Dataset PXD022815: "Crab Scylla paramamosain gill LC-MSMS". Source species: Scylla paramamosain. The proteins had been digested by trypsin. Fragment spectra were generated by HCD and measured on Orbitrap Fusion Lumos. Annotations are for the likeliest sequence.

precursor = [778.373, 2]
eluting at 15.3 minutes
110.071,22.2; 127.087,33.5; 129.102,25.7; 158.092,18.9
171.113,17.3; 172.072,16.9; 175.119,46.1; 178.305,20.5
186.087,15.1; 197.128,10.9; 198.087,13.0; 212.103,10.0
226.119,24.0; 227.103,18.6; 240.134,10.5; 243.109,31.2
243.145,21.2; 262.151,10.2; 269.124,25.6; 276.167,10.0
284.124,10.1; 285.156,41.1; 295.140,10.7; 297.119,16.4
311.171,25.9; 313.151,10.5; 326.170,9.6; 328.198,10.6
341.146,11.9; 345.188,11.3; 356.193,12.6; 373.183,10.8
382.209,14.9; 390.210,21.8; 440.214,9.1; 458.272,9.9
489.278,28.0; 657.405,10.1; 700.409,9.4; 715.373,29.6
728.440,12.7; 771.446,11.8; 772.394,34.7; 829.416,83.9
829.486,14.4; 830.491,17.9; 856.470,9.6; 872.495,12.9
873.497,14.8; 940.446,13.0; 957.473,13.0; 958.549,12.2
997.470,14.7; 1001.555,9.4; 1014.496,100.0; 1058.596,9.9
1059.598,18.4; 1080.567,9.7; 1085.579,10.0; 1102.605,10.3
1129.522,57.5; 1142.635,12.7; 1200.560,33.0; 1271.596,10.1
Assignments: 175.119 y1, 276.167 y2, 390.210 y3, 489.278 y4, 715.373 y6, 772.394 y7, 829.416 y8, 957.473 y9, 1014.496 y10, 1129.522 y11, 1200.560 y12, 1271.596 y13, 171.113 b2, 285.156 b3, 356.193 b4, 158.092 y1-NH3, 373.183 y3-NH3, 940.446 y9-NH3, 997.470 y10-NH3, 328.198 a4, 172.072 internal-GN, 186.087 internal-NA, 212.103 internal-GGP, 227.103 internal-PE, 243.109 internal-GNA, 284.124 internal-GPE, 326.170 internal-PEV, 341.146 internal-GGPE, 440.214 internal-PEVN
Match: LGNAADGQGGPEVNTR
Match confidence: confident, 99%
Close rivals: nothing close
Modified residues: none | Calculated monoisotopic mass: 1554.7386 Da | Intensity explained: 59% | Cleavages seen: 13 of 15 | Protein: WAP domain-containing protein (O3P69_010673, A0AAW0THI6) | Measured neutral mass: 1554.731 Da | Stretches of unproven order: L1-G2, P11-E12